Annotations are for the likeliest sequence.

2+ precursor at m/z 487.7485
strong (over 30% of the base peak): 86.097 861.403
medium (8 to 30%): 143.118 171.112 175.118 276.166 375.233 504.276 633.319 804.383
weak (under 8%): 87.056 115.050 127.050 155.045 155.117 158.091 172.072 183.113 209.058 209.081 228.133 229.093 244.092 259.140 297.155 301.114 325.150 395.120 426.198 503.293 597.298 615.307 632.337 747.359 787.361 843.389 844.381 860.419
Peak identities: 175.12 = y1 +R | 747.36 = y6 | 804.38 = y7 +G | 861.40 = y8 +G | 171.11 = b2 +IG | 228.13 = b3 +G | 158.09 = y1-NH3 | 787.36 = y7-NH3 | 843.39 = y8-H2O | 844.38 = y8-NH3 | 297.16 = b4-H2O | 426.20 = b5-H2O | 143.12 = a2 | 87.06 = int. GG-CO | 115.05 = int. GG | 86.10 = immonium L/I
Call: IGGSERCPR - good, 95%
Modified residues: none
Precursor error: +6.3 ppm
Matched intensity: 73%
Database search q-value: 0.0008
From protein: Cysteine and glycine-rich protein 1 (CSRP1, A0ABI7W8H2)
Location: 167-175
Measured neutral mass: 973.482 Da
Residues the ladder does not order: S4-P8

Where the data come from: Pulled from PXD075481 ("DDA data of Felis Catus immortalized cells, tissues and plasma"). organism=Felis catus. Conditions of this sample: material: brain tissue; health: healthy. The proteins had been digested by trypsin. These are HCD spectra acquired on Q Exactive HF.